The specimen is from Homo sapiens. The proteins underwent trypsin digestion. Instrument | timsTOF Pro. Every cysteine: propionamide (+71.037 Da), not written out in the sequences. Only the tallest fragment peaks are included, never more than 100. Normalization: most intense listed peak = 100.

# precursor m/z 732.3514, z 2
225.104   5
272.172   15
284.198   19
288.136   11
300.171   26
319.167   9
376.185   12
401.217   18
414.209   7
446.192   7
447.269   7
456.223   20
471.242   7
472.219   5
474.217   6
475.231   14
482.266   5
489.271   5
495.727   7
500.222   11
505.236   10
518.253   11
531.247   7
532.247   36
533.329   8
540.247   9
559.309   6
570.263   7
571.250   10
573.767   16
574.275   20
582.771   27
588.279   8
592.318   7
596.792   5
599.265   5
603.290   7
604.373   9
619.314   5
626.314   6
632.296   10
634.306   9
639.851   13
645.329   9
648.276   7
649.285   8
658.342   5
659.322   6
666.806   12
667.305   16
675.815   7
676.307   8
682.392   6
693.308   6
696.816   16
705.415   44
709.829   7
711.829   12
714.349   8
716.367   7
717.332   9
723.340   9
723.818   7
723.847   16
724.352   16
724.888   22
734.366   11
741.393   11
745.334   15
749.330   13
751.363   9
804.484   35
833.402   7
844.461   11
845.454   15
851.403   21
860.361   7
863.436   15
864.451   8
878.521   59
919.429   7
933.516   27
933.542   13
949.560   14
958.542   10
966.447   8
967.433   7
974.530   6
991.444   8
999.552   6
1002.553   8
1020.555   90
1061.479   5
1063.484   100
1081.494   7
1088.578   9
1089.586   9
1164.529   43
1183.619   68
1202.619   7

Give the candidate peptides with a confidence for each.
IWTPDTFFHN[+0.9840]GK (90%)

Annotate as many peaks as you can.
319.167 y3
456.223 y4
603.290 y5
851.403 y7
966.447 y8
1063.484 y9
532.247 y9^2
1164.529 y10
582.771 y10^2
675.815 y11^2
300.171 b2
401.217 b3
714.349 b6
833.402 y7-H2O
573.767 y10-H2O^2
666.806 y11-H2O^2
667.305 y11-NH3^2
272.172 a2
723.340 p-H2O^2
723.847 p-NH3^2
745.334 int. PDTFFH
724.352 p-NH3^2 13C

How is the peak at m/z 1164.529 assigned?
At m/z 1164.529 the ion is y10, which denotes the last 10 residues (TPDTFFHNGK), charge 1+.

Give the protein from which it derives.
Gamma-aminobutyric acid receptor subunit alpha-1 (GABRA1, P14867), residues 121 to 132; the same sequence is also encoded elsewhere (other genes: 3).